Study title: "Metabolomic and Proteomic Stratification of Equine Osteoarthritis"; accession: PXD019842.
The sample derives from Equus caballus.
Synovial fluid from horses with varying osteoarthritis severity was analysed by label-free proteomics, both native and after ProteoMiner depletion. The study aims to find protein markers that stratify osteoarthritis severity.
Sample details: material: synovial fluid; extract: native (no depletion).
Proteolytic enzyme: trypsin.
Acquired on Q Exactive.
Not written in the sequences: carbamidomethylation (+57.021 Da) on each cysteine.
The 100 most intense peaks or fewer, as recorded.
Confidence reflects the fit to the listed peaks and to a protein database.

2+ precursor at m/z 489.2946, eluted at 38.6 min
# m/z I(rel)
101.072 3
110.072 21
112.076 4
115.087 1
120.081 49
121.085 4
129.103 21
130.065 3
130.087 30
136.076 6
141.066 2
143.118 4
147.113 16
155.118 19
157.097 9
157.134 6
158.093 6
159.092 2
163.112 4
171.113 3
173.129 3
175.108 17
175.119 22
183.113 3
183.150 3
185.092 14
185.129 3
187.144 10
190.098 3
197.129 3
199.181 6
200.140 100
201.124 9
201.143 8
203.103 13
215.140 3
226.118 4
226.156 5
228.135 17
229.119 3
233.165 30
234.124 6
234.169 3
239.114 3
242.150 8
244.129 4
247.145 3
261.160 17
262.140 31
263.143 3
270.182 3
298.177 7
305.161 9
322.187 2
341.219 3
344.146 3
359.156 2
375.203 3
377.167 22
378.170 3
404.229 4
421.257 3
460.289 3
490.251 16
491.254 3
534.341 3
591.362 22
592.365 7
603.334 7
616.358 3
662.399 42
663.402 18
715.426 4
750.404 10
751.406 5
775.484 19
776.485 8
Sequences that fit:
1. TTIAGIVFR, 99%
Theoretical neutral mass: 976.5706 Da; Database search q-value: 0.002; Taxon: Equus caballus; Observed mass: 976.575 Da; Residues the ladder does not order: none
Fragment assignments: 175.12 is y1, 322.19 is y2, 421.26 is y3, 534.34 is y4, 591.36 is y5, 662.40 is y6, 775.48 is y7, 203.10 is b2, 158.09 is y1-17, 305.16 is y2-17, 404.23 is y3-17, 185.09 is b2-18, 298.18 is b3-18, 175.11 is a2, 242.15 is internal IAG, 270.18 is internal GIV, 341.22 is internal AGIV, 120.08 is F immonium, 121.09 is F immonium iso1, 592.37 is y5 iso1, 663.40 is y6 iso1, 776.49 is y7 iso1